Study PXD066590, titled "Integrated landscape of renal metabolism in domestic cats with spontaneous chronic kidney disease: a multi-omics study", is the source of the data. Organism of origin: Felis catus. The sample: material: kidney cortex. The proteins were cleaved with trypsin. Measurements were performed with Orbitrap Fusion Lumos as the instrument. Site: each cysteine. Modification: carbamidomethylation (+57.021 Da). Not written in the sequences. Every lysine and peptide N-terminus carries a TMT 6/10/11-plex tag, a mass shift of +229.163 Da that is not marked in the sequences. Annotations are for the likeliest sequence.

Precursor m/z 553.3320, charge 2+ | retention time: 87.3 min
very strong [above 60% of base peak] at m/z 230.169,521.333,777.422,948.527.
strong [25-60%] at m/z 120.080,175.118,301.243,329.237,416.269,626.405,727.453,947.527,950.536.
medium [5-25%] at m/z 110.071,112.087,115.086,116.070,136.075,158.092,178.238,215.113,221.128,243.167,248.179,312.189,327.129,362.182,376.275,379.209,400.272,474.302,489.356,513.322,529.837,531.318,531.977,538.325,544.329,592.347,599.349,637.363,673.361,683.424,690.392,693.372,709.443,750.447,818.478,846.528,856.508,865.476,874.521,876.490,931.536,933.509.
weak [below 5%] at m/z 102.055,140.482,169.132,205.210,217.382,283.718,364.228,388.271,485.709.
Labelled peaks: 175.118 (y1) | 379.209 (y3) | 690.392 (y6) | 777.422 (y7) | 329.237 (b1) | 416.269 (b2) | 513.322 (b3) | 626.405 (b4) | 727.453 (b5) | 874.521 (b6) | 931.536 (b7) | 158.092 (y1-NH3) | 215.113 (y2-NH3) | 362.182 (y3-NH3) | 673.361 (y6-NH3) | 709.443 (b5-H2O) | 856.508 (b6-H2O) | 301.243 (a1) | 388.271 (a2) | 846.528 (a6) | 544.329 (p-H2O++) | 312.189 (internal-PLT) | 112.087 (imm R-NH3) | 120.080 (imm F) | 230.169 (whole tag)
ID: VSPLTFGR, very high
Elemental formula: C48[13C]4H85N12[15N]O13; Error: +0.0 ppm; Explained intensity: 50%; Source protein: Caveolae associated protein 2 (CAVIN2, A0ABI7XUL2); Protein positions: 292-299; Protein's organism: Felis catus; Residues the ladder does not order: none